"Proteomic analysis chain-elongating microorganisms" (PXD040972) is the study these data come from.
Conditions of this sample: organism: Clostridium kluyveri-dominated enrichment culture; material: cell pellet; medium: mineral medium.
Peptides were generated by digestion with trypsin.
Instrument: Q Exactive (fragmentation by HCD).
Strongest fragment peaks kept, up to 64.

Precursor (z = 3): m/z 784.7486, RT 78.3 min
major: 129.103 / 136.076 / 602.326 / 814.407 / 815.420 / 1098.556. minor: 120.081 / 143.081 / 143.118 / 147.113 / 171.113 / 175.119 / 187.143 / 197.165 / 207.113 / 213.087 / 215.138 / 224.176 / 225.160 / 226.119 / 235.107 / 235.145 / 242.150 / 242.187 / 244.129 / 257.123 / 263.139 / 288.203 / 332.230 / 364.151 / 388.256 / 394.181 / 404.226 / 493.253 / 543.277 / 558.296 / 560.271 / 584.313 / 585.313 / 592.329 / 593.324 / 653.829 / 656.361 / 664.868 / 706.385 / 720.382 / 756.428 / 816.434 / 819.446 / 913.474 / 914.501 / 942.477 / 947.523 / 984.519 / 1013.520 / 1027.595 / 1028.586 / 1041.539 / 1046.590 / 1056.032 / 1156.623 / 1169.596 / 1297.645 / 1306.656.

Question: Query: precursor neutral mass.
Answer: 2351.224 Da, where the mass equals 3 times (m/z − 1.00728).

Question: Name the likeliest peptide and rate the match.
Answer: KLSFETLQVHAGQVPDPTTGAR
Estimated probability: 0.99
Alternatives: n/a

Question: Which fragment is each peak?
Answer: 602.326 (y(6)), 814.407 (y(8)), 1098.556 (y(11)), 815.420 (y(16)-NH3^2), 1169.596 (y(12)), 1046.590 (b(9)), 242.187 (b(2)), 1306.656 (y(13)), 120.081 (imm. F), 1056.032 (y(20)^2), 175.119 (y(1)), 720.382 (b(13)^2), 656.361 (b(12)^2), 592.329 (b(10)^2), 913.474 (y(9)), 224.176 (b(2)-H2O), 947.523 (b(8)), 235.107 (internal SF), 213.087 (internal PD), 653.829 (y(13)^2), 207.113 (internal SF-CO), 1028.586 (b(9)-H2O), 394.181 (internal HAGQ), 1041.539 (y(10)), 225.160 (b(2)-NH3), 706.385 (b(6)), 215.138 (internal TL), 364.151 (internal SFE), 584.313 (y(6)-H2O), 242.150 (internal LQ), 404.226 (y(4)), 187.143 (internal TL-CO), 257.123 (internal AGQ)

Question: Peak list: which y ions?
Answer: y1, y4, y6, y8, y9, y10, y11, y12, y13 and y20.

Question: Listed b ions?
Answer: b2, b6, b8, b9, b10, b12 and b13.

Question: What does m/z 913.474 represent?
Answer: m/z: 913.474 | Ion: y(9) | Description: the last 9 residues (VPDPTTGAR), charge 1+

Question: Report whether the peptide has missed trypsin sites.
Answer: 1; cleavage was missed after K1.